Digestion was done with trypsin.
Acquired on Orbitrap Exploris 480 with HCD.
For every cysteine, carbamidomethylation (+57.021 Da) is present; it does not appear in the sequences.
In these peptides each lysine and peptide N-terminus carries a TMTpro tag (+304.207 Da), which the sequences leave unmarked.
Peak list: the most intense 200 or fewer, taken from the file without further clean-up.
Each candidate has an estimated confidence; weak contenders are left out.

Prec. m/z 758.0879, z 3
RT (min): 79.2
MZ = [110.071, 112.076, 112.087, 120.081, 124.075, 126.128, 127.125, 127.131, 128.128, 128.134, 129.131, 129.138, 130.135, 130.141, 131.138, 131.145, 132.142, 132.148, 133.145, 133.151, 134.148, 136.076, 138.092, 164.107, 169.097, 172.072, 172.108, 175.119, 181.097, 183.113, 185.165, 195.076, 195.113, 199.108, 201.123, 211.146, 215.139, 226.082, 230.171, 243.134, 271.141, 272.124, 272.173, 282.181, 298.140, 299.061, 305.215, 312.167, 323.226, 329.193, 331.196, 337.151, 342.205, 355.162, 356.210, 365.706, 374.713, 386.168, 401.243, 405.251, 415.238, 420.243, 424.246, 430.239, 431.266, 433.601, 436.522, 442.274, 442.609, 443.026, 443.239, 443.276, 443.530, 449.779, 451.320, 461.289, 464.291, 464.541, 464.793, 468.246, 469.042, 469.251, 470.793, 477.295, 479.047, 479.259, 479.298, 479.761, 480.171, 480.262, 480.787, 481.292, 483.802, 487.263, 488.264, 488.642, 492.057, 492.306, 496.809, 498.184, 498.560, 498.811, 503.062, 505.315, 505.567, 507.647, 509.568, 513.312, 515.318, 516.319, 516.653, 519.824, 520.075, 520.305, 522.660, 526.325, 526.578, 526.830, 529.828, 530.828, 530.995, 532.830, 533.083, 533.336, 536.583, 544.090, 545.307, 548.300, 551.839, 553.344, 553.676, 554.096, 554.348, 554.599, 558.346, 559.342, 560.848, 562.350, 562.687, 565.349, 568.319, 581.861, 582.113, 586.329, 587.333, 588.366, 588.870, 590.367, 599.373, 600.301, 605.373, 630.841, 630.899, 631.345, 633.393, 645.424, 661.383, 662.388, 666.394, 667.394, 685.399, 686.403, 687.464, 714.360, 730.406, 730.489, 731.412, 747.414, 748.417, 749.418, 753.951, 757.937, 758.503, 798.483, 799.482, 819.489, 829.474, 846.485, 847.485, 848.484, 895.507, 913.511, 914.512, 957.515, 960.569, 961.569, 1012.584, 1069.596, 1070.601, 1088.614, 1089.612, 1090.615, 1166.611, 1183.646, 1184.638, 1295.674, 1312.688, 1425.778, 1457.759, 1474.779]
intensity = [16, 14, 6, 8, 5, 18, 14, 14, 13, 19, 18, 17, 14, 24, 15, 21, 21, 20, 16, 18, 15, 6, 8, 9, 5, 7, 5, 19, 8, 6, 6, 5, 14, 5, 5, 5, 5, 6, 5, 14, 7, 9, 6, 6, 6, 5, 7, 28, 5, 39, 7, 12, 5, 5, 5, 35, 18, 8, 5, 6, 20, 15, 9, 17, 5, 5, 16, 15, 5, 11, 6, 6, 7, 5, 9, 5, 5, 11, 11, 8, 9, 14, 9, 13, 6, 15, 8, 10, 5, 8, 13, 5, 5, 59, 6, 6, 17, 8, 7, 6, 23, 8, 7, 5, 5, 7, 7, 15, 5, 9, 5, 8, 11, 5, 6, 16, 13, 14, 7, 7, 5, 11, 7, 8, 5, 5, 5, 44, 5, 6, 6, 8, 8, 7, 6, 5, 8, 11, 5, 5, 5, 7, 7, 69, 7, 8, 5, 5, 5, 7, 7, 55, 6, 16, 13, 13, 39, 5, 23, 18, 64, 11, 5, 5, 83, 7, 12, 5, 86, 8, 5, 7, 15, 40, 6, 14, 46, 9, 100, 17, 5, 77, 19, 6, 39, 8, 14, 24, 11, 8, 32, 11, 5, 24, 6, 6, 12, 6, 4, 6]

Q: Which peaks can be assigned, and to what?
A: 112.09 [immonium R-NH3]; 126.13 [reporter]; 127.13 [reporter]; 127.13 [reporter]; 128.13 [reporter]; 128.13 [reporter]; 129.13 [reporter]; 129.14 [reporter]; 130.14 [reporter]; 130.14 [reporter]; 131.14 [reporter]; 131.15 [reporter]; 132.14 [reporter]; 132.15 [reporter]; 133.15 [reporter]; 133.15 [reporter]; 134.15 [reporter]; 172.07 [internal NG]; 175.12 [y_1]; 181.10 [internal TP-H2O]; 183.11 [internal LS-H2O]; 199.11 [internal TP]; 201.12 [internal LS]; 215.14 [internal LE-CO]; 243.13 [internal LE]; 271.14 [internal NGV]; 272.12 [internal GVD]; 305.22 [cleaved tag]; 312.17 [y_3-NH3]; 329.19 [y_3]; 342.21 [internal VLE]; 386.17 [internal NGVD]; 420.24 [b_1]; 430.24 [y_4]; 469.25 [y_5-H2O]; 487.26 [y_5]; 488.26 [y_5 M+1]; 520.31 [a_2]; 548.30 [b_2]; 568.32 [y_6-H2O]; 586.33 [y_6]; 587.33 [y_6 M+1]; 633.39 [a_3]; 661.38 [b_3]; 662.39 [b_3 M+1]; 685.40 [y_7]; 686.40 [y_7 M+1]; 730.41 [b_4-H2O]; 731.41 [b_4-H2O M+1]; 748.42 [b_4]; 749.42 [b_4 M+1]; 798.48 [y_8]; 799.48 [y_8 M+1]; 819.49 [a_5]; 829.47 [b_5-H2O]; 847.49 [b_5]; 848.48 [b_5 M+1]; 895.51 [y_9-H2O]; 913.51 [y_9]; 914.51 [y_9 M+1]; 960.57 [b_6]; 961.57 [b_6 M+1]; 1012.58 [y_10]; 1069.60 [y_11]; 1070.60 [y_11 M+1]; 1089.61 [b_7]; 1090.62 [b_7 M+1]; 1166.61 [y_12-NH3]; 1183.65 [y_12]; 1312.69 [y_13]; 1425.78 [y_14]; 1474.78 [b_11]

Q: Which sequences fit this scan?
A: DQLSVLENGVDIVVGTPGR
Chance of being right: 99%

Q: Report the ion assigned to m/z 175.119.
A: That peak, m/z 175.119, is y_1: the last residue (R), charge 1+.